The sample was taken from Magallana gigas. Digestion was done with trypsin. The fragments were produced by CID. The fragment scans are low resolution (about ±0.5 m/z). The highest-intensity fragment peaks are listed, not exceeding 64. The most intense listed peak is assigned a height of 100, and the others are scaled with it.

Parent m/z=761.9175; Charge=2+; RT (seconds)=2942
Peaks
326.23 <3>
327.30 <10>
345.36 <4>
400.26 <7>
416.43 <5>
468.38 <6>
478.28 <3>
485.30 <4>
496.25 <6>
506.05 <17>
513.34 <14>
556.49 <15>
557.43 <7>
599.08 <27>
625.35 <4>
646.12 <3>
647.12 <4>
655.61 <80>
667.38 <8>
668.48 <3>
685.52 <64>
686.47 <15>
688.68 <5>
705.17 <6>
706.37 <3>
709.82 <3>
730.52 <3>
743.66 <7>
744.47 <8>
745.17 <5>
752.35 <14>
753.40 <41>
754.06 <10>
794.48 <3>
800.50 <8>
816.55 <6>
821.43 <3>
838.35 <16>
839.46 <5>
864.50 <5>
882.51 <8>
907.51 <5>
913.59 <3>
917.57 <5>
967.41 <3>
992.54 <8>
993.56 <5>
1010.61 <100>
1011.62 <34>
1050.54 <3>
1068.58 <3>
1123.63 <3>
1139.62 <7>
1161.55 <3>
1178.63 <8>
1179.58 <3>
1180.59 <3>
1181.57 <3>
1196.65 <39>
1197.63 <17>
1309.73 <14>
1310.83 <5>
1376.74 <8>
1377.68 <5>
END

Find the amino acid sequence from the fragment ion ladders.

A neutral mass of 1521.820 Da follows from the precursor at m/z 761.9175 with charge 2+.

y series (read from the C-terminus; start 19.018, water plus a proton):
y(n) 400.26: +381.24 = an open gap
y(n) 556.49: +156.23 = R
y(n) 685.52: +129.03 = E
y(n) 800.50: +114.98 = D
y(n) 913.59: +113.09 = L/I
y(n) 1010.61: +97.02 = P
y(n) 1139.62: +129.01 = E
y(n) 1196.65: +57.03 = G
y(n) 1309.73: +113.08 = L/I
Interval from the last y ion to the full peptide (MH+): 213.10 = maybe G + R, or N + V; order not shown

Starting from a proton (1.007), the b series reads from the N-terminus:
b(n) 327.30: +326.29 = possibly Y + Y
b(n) 513.34: +186.04 = maybe W, or A + D, or E + G, or S + V; order not shown
b(n) 838.35: +325.01 = an open gap
b(n) 967.41: +129.06 = E
b(n) 1123.63: +156.22 = R
b(n) 1376.74: +253.11 = maybe P + R; order not shown
Last b ion to whole peptide (MH+, less water): 128.08 = K/Q

What the steps support is <213.10>LGEPLDER<253.11>(K/Q); they leave the rest open. Each L may be isoleucine.

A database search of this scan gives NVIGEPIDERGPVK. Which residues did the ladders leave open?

NV weighs 213.111, for the gap of 213.10.
GPV weighs 253.143, for the gap of 253.11.
Total: 1521.815 Da calculated, 1521.820 Da from the precursor.

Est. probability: 99%
Peak annotations: 326.23: y3-NH3, 327.30: b3, 400.26: y4, 485.30: a5, 496.25: b5-NH3, 506.05: y9++, 513.34: b5, 556.49: y5, 557.43: y5 isotope, 599.08: y11++, 655.61: y12++, 667.38: y6-H2O, 685.52: y6, 686.47: y6 isotope, 753.40: parent-H2O++, 800.50: y7, 821.43: b8-NH3, 838.35: b8, 839.46: b8 isotope, 913.59: y8, 967.41: b9, 992.54: y9-H2O, 1010.61: y9, 1011.62: y9 isotope, 1123.63: b10, 1139.62: y10, 1178.63: y11-H2O, 1196.65: y11, 1197.63: y11 isotope, 1309.73: y12, 1310.83: y12 isotope, 1376.74: b13, 1377.68: b13 isotope